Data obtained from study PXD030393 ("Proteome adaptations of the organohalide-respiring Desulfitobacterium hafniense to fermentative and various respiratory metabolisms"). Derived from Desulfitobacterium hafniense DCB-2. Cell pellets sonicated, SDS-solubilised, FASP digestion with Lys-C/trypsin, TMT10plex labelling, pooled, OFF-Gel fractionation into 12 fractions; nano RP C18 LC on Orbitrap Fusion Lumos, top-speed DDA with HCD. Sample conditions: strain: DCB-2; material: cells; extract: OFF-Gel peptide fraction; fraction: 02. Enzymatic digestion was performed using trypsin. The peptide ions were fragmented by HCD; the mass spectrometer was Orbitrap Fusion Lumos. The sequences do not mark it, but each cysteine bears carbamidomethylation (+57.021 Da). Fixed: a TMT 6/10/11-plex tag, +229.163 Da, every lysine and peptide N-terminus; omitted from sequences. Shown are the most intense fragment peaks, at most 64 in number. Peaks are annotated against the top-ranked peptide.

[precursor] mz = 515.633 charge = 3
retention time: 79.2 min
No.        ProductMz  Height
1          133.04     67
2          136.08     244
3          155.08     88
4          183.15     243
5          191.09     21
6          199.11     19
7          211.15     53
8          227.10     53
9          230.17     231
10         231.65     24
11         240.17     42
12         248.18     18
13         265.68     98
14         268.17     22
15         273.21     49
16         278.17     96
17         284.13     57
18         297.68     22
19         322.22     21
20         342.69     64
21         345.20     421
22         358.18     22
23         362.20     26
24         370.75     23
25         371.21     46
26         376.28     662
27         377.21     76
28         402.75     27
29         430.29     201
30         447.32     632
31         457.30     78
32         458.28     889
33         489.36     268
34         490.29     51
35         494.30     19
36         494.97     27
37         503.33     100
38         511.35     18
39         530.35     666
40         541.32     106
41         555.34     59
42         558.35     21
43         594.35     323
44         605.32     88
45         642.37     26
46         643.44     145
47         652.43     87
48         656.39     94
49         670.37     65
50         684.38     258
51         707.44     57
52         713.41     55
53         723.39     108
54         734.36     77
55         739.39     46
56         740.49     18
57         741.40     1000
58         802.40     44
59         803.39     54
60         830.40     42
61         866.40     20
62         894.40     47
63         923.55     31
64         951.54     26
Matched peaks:
m/z 376.28: y1
m/z 447.32: y2
m/z 594.35: y3
m/z 297.68: y3^2
m/z 707.44: y4
m/z 402.75: y5^2
m/z 345.20: b1
m/z 458.28: b2
m/z 555.34: b3
m/z 684.38: b4
m/z 741.40: b5
m/z 951.54: b7
m/z 530.35: y3-CH4SO
m/z 265.68: y3-CH4SO^2
m/z 643.44: y4-CH4SO
m/z 740.49: y5-CH4SO
m/z 370.75: y5-CH4SO^2
m/z 723.39: b5-H2O
m/z 430.29: a2
m/z 656.39: a4
m/z 713.41: a5
m/z 923.55: a7
m/z 494.30: p-CH4SO^3
m/z 155.08: internal GP
m/z 183.15: internal IP-CO
m/z 199.11: internal PE-CO
m/z 211.15: internal IP
m/z 227.10: internal PE
m/z 268.17: internal GPI
m/z 284.13: internal PEG
m/z 358.18: internal PIM[Oxidation]
m/z 230.17: whole tag
Top hit: DIPEGPIM[Oxidation]AK 0.99
Mods: oxidation on M8
Elemental formula: C63[13C]8H119N13[15N]2O20S
Monoisotopic mass: 1543.8686 Da
Explained intensity: 76%
Bond coverage: 9 of 9
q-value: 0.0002
Order not fixed by the main ion series: none